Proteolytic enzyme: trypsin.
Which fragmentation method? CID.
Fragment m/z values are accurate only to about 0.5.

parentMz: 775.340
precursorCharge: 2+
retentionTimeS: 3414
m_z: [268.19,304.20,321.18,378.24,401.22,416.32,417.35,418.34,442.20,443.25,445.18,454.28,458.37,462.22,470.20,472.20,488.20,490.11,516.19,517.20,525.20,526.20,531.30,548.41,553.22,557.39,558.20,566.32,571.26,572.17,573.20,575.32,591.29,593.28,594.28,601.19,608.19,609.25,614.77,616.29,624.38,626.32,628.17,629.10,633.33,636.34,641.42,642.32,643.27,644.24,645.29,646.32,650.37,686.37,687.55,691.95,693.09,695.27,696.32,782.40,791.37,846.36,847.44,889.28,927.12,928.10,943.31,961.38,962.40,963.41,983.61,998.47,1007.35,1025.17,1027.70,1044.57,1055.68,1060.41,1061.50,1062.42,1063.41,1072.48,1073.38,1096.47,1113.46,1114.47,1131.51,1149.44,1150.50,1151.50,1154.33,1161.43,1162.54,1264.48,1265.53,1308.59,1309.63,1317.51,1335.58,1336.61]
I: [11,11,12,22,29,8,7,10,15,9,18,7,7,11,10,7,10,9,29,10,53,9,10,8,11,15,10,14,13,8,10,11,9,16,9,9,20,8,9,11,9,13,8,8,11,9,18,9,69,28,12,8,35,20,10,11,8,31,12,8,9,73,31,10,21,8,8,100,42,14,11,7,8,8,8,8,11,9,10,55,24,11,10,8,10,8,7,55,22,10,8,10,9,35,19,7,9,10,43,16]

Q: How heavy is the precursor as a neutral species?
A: A neutral mass of 1548.665 Da follows from (m/z − 1.00728) × 2.

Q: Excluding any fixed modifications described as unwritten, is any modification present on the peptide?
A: Yes, it has oxidation on M10.

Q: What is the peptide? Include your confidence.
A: {"LTADSTDSSM(+15.99)FGSSK": 0.99}

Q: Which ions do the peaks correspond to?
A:
mz,ion
961.38,y9
846.36,y8
1062.42,y10
1149.44,y11
525.20,y5
1335.58,y13
962.40,y9 13C
1264.48,y12
847.44,y8 13C
401.22,b4
1063.41,y10 13C
378.24,y4
1150.50,y11 13C
686.37,b7-18
1265.53,y12 13C
1336.61,y13 13C
571.26,b6-18
321.18,y3
268.19,b3-18
575.32,y11^2+
1317.51,y13-18
687.55,b7-18 13C
488.20,b5
470.20,b5-18
526.20,y5 13C
791.37,b8
1007.35,b10-18
1154.33,b11-18
1131.51,y11-18
472.20,y9-18^2+

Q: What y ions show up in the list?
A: y3, y4, y5, y8, y9, y10, y11, y12 and y13.

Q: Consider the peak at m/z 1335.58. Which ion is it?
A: The peak at m/z 1335.58 comes from y13, that is, the last 13 residues (ADSTDSSMFGSSK), charge 1+.